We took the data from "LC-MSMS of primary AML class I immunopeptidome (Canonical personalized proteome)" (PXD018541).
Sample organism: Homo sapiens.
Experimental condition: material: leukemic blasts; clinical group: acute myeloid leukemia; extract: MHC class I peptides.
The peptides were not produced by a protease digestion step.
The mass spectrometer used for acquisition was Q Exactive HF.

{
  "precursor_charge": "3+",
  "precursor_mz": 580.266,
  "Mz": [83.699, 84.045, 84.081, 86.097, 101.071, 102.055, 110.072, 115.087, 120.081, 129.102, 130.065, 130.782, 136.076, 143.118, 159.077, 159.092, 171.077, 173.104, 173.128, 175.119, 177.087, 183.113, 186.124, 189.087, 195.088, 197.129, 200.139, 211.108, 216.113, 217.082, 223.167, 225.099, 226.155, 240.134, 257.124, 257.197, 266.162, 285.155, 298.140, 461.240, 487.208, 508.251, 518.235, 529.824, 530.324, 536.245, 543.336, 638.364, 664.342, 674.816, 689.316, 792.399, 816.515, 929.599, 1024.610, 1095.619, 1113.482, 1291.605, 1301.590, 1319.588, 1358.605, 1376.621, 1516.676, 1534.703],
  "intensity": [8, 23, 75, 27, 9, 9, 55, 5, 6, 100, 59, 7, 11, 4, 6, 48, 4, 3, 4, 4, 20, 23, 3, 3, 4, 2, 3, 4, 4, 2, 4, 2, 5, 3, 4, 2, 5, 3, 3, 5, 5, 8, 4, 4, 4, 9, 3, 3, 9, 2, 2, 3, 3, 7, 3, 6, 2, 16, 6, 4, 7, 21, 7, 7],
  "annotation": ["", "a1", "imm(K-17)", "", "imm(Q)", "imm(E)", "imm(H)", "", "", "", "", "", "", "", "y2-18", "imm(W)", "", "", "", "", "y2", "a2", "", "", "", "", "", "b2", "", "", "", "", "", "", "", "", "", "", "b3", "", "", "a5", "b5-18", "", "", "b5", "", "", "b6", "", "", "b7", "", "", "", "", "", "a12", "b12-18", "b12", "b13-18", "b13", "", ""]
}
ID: (pyro)-QVSTHKQSESSHGWTG
Probability correct: 99%
Source protein: Filaggrin (FLG, P20930)
Residues: 796-811
Precursor neutral mass: 1737.776 Da
Order not fixed by the main ion series: Q1-V2, T4-H5, S8-H12, T15-G16